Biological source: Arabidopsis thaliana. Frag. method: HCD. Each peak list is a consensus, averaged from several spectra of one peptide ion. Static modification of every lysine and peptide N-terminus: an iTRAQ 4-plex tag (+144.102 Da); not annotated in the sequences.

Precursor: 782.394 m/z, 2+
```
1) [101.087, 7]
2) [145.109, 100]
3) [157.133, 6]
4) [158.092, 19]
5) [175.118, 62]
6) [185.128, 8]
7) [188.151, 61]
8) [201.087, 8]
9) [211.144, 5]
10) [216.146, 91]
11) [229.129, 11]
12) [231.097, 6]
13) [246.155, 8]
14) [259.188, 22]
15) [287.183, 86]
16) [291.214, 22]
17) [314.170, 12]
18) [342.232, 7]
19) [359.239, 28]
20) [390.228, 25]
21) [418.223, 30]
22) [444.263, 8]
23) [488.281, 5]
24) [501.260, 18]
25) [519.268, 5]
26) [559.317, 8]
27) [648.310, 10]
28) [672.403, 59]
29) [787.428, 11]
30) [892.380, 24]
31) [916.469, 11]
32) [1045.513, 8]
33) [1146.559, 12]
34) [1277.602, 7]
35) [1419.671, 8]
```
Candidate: AAMTEEDLAELAR (prob. 99%)
Modifications: only the fixed ones
Elemental formula: C62[13C]3H110N17[15N]O24S
Monoisotopic mass: 1562.7732 Da
Matched intensity: 93%
Annotated peaks:
- y(1), 175.12
- y(2), 246.16
- y(3), 359.24
- y(4), 488.28
- y(5), 559.32
- y(6), 672.40
- y(7), 787.43
- y(8), 916.47
- y(9), 1045.51
- y(10), 1146.56
- y(11), 1277.60
- b(1), 216.15
- b(2), 287.18
- b(3), 418.22
- b(4), 519.27
- b(5), 648.31
- b(7), 892.38
- y(1)-NH3, 158.09
- y(2)-NH3, 229.13
- b(4)-H2O, 501.26
- a(1), 188.15
- a(2), 259.19
- a(3), 390.23
- int(LA-CO), 157.13
- int(LA), 185.13
- int(AE), 201.09
- int(TE), 231.10
- int(LAE), 314.17
- whole tag, 145.11